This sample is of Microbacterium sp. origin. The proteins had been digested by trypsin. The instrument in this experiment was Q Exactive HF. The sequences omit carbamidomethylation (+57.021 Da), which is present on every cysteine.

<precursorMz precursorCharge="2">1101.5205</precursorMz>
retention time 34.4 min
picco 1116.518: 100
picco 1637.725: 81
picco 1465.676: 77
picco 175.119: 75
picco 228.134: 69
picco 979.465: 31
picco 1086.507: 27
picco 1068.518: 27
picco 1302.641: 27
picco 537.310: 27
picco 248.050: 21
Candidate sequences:
* LNLSHGDYSVHENNYANVR (probable)
Modifications: none
Share of listed intensity explained: 87%
Neutral mass: 2201.026 Da
Stretches of unproven order: L1-N2, L3-H5, G6-D7, Y8-V10, E12-V18
Annotated peaks: {"y1": 175.119, "b2": 228.134, "y8": 979.465, "b10-18": 1068.518, "b10": 1086.507, "y9": 1116.518, "y12": 1465.676, "y14": 1637.725}